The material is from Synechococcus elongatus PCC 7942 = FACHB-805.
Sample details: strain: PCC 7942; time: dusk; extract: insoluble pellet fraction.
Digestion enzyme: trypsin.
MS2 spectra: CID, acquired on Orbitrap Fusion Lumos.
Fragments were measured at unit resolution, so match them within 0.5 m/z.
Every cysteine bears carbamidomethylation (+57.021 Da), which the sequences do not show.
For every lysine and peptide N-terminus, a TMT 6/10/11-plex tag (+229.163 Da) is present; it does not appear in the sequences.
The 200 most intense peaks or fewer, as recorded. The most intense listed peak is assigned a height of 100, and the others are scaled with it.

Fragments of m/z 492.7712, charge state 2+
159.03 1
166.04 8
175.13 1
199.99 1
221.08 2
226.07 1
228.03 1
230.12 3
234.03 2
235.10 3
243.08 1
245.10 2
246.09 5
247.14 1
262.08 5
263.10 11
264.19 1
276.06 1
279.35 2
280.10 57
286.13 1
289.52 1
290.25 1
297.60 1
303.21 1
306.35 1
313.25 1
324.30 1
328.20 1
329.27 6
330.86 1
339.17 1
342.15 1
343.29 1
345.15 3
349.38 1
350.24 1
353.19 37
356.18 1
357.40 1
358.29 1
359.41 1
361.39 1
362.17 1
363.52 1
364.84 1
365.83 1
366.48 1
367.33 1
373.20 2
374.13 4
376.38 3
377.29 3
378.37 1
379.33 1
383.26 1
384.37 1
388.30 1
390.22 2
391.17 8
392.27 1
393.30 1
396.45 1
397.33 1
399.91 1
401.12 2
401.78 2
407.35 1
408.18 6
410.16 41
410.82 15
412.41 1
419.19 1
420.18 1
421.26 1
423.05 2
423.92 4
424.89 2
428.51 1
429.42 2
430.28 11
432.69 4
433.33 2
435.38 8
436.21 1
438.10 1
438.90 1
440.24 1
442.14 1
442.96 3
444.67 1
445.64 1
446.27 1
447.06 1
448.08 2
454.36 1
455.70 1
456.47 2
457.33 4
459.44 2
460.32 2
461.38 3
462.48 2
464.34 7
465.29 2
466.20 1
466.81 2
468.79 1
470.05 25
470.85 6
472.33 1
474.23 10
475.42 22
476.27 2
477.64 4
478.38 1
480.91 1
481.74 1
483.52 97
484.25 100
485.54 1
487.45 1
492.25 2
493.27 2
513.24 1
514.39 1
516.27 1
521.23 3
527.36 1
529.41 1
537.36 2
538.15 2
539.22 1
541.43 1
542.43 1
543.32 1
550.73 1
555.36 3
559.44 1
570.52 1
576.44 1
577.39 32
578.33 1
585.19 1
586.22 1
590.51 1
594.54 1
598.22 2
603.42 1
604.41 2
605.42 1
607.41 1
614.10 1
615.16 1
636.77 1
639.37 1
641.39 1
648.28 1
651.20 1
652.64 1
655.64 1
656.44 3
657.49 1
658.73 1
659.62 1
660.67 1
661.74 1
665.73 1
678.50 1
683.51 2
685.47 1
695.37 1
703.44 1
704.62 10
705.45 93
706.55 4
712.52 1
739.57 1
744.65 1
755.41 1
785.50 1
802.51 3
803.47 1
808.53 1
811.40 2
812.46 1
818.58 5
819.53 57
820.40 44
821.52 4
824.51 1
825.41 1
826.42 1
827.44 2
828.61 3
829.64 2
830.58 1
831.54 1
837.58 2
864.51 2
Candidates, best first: {"SLFQGGF": "strong"}
Mods: only the fixed ones
Molecular formula: C44[13C]4H70N9[15N]O12
Mass error: -0.1 ppm
Matched intensity: 42%
Backbone bonds with an ion: 4 of 6
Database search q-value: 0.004
Termini: one end was not made by the enzyme
Marked peaks:
m/z 483.52: parent-H2O++
m/z 705.45: b4
m/z 819.53: b6
m/z 280.10: y3
m/z 577.39: b3
m/z 430.28: b2
m/z 263.10: y3-NH3
m/z 166.04: y1
m/z 391.17: y4-NH3
m/z 408.18: y4
m/z 262.08: y3-H2O
m/z 706.55: b4 isotope
m/z 802.51: b6-NH3
m/z 555.36: y5
m/z 538.15: y5-NH3
m/z 803.47: b6-NH3 isotope
m/z 578.33: b3 isotope
m/z 392.27: y4-NH3 isotope
m/z 539.22: y5-NH3 isotope